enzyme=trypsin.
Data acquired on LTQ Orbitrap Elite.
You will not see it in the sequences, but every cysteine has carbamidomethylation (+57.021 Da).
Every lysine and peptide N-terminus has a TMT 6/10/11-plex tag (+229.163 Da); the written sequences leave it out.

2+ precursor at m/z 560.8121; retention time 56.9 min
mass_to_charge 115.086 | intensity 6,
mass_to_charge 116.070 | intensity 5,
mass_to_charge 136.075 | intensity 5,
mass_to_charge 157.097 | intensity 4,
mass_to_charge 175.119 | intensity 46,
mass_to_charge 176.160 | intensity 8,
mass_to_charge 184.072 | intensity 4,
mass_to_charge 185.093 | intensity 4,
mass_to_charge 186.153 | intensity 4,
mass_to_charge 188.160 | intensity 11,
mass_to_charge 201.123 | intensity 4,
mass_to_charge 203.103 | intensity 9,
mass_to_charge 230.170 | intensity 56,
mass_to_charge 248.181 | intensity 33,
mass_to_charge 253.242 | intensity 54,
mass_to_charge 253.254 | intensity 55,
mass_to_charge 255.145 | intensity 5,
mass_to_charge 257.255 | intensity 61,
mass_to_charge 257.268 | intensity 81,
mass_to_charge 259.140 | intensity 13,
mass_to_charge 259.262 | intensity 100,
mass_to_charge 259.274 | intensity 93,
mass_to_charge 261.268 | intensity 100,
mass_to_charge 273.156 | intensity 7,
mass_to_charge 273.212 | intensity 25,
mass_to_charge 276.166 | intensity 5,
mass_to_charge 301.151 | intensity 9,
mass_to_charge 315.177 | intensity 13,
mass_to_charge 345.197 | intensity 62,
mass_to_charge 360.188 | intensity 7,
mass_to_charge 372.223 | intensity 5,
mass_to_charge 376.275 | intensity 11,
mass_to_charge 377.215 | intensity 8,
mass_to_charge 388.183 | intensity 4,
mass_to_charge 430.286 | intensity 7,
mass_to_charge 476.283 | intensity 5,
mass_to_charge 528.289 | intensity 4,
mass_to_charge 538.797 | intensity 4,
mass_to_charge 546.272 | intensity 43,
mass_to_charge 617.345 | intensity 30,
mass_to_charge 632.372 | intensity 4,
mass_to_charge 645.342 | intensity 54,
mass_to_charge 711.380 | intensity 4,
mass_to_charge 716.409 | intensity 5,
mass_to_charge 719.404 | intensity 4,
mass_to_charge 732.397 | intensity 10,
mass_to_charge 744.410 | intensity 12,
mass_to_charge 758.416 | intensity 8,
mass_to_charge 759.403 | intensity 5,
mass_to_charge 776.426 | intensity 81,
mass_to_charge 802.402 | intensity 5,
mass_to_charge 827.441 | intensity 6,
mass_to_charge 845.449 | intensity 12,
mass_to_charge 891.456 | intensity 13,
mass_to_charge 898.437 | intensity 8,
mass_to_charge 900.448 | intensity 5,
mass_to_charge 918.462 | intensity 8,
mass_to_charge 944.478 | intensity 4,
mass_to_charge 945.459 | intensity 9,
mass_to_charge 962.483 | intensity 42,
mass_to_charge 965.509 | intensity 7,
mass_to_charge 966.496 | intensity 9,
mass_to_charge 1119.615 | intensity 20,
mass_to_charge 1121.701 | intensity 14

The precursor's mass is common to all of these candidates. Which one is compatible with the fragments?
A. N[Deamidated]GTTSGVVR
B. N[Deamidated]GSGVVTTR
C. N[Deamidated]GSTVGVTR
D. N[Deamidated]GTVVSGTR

Chosen: B (N[Deamidated]GSGVVTTR). Count the b and y ions that match: 4 for A, 12 for B, 7 for C and 6 for D.

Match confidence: 99%
Explained peaks: 175.119 -> y1 +R, 276.166 -> y2 +T, 377.215 -> y3 +T, 476.283 -> y4 +V, 632.372 -> y6 +GV, 719.404 -> y7 +S, 776.426 -> y8 +G, 345.197 -> b1 +N[Deamidated], 546.272 -> b4 +GSG, 645.342 -> b5 +V, 744.410 -> b6 +V, 845.449 -> b7 +T, 259.140 -> y2-NH3, 360.188 -> y3-NH3, 758.416 -> y8-H2O, 759.403 -> y8-NH3, 827.441 -> b7-H2O, 617.345 -> a5, 301.151 -> int GSGV, 230.170 -> tag ion